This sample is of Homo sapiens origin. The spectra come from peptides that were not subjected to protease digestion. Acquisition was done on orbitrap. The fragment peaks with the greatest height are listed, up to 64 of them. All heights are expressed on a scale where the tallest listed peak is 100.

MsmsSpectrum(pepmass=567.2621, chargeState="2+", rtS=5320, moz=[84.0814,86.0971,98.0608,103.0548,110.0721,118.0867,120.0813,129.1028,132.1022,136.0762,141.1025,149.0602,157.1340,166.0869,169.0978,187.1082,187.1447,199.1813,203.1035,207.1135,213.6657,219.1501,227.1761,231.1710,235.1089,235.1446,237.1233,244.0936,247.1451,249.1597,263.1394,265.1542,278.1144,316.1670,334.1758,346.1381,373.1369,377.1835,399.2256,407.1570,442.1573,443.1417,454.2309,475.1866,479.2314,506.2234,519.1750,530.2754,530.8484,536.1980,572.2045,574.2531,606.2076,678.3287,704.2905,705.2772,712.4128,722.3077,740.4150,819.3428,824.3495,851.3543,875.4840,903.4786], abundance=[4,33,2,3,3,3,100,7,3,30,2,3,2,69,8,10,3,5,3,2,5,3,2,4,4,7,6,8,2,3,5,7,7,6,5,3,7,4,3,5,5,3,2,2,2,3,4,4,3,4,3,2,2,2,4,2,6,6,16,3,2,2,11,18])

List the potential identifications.
* VYNEESFVF [high]

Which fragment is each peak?
166.0869 is y_1+, 265.1542 is y_2+, 263.1394 is b_2+, 377.1835 is b_3+, 506.2234 is b_4+, 722.3077 is b_6+, 247.1451 is y_2-H2O+, 704.2905 is b_6-H2O+, 705.2772 is b_6-NH3+, 851.3543 is b_7-H2O+, 235.1446 is a_2+, 207.1135 is internal-SF-CO, 235.1089 is internal-SF, 244.0936 is internal-NE, 278.1144 is internal-YN, 316.1670 is internal-SFV-H2O, 334.1758 is internal-SFV, 373.1369 is internal-NEE, 407.1570 is internal-YNE, 536.1980 is internal-YNEE, 120.0813 is F immonium, 136.0762 is Y immonium

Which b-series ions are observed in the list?
b2, b3, b4 and b6.

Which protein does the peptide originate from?
1-phosphatidylinositol 4,5-bisphosphate phosphodiesterase beta-4 (PLCB4, Q15147), residues 751 to 759.

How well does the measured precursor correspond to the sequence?
Calculation gives m/z 567.2611, hence an error of +1.7 ppm.